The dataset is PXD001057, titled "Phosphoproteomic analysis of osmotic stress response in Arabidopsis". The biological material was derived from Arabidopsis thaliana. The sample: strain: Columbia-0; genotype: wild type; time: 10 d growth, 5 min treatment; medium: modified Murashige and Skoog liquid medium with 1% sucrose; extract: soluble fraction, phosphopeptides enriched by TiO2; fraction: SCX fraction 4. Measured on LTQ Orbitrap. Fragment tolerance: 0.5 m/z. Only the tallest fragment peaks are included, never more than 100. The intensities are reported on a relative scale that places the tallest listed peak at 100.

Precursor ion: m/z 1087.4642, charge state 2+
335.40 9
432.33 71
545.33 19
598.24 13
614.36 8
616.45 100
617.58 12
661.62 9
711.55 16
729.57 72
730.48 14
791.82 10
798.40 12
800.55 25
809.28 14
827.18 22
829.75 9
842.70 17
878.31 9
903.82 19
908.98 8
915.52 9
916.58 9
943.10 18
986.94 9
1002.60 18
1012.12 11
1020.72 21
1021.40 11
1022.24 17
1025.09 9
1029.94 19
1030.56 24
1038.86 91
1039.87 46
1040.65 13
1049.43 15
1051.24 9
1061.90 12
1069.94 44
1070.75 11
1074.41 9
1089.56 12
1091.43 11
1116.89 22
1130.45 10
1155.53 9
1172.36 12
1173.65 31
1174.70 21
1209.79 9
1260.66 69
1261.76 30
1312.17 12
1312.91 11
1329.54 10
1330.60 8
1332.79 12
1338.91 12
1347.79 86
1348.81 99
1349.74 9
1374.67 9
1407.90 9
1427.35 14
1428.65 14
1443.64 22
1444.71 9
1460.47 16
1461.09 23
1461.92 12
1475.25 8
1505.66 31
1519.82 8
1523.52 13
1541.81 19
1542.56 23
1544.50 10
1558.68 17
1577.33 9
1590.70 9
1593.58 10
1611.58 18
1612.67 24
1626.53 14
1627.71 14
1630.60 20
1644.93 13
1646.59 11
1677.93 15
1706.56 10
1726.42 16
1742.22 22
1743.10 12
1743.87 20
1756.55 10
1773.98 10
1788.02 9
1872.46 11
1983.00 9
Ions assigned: [(432.33, "y3"), (545.33, "y4"), (616.45, "y5"), (729.57, "y6"), (800.55, "y7"), (915.52, "y8"), (1002.60, "y9"), (1173.65, "y11"), (1260.66, "y12"), (1347.79, "y13"), (943.10, "y17++"), (1172.36, "b11"), (1374.67, "b13"), (1558.68, "b15"), (711.55, "y6-H2O"), (809.28, "b7-H2O"), (1155.53, "b11-NH3"), (1428.65, "b14-NH3"), (1612.67, "b16-NH3"), (1644.93, "b17-H3PO4"), (1773.98, "b18-H3PO4"), (1038.86, "p-H3PO4++"), (617.58, "y5 M+1"), (730.48, "y6 M+1"), (1174.70, "y11 M+1"), (1261.76, "y12 M+1")]
Ranked matches:
1. SDSQS[Phospho]ELSSGNSDALAIEQR	0.65
2. SDS[Phospho]QSELSSGNSDALAIEQR	0.25
3. S[Phospho]DSQSELSSGNSDALAIEQR	0.05
Organism: Arabidopsis thaliana; Measured neutral mass: 2172.914 Da